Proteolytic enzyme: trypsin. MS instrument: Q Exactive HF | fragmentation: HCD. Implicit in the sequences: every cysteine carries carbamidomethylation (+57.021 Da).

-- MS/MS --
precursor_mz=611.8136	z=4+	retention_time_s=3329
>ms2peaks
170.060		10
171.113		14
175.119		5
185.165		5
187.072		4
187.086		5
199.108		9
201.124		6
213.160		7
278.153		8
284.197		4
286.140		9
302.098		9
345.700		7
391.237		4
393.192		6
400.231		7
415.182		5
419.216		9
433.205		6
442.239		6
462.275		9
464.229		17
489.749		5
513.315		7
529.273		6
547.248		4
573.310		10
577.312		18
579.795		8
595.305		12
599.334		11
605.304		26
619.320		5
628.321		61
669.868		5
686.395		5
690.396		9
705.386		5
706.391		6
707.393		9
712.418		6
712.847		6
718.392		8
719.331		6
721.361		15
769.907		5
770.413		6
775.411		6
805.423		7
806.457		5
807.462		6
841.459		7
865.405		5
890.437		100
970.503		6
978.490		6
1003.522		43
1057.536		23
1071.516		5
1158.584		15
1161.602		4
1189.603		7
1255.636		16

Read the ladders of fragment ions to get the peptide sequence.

The precursor at m/z 611.8136, charge 4+, has a neutral mass of 2443.225 Da.

y series read C-terminus first; origin at water plus a proton (19.018):
y2 278.153: +259.135 = a gap that could be K + M
y3 391.237: +113.084 = L/I
y4 462.275: +71.038 = A
y5 599.334: +137.059 = H
y6 712.418: +113.084 = L/I
y7 841.459: +129.041 = E
y8 970.503: +129.044 = E
y9 1057.536: +87.033 = S
y10 1158.584: +101.048 = T
y11 1255.636: +97.052 = P
Interval from the last y ion to the full peptide (MH+): 1188.60 = an unassigned stretch

Stepping through the b ions from the N-terminus, beginning from a proton (1.007):
b 442.239: +441.232 = an unassigned stretch
b 605.304: +163.065 = Y
b 718.392: +113.088 = L/I
b 775.411: +57.019 = G
b 890.437: +115.026 = D
b 1003.522: +113.085 = L/I
b 1189.603: +186.081 = W

That gives {441.232}YLGDLWPTSEELHAL{259.135}; these steps do not settle the rest. I and L are not distinguished.

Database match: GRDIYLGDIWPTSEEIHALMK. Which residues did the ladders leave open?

GRDI weighs 441.234, for the gap of 441.232.
MK weighs 259.135, for the gap of 259.135.
The peptide's calculated mass is 2443.221 Da.

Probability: 0.99
Labelled peaks: 171.11 (int LG), 199.11 (int PT), 278.15 (y2), 286.14 (int LGD), 391.24 (y3), 415.18 (int PTSE), 419.22 (y11 3+), 442.24 (b4), 462.28 (y4), 529.27 (y9 2+), 577.31 (a5), 579.80 (y10 2+), 595.31 (b10 2+), 599.33 (y5), 605.30 (b5), 619.32 (y11-H2O 2+), 628.32 (y11 2+), 690.40 (a6), 712.42 (y6), 712.85 (y12-NH3 2+), 718.39 (b6), 721.36 (y12 2+), 775.41 (b7), 841.46 (y7), 890.44 (b8), 970.50 (y8), 1003.52 (b9), 1057.54 (y9), 1158.58 (y10), 1161.60 (a10), 1189.60 (b10), 1255.64 (y11)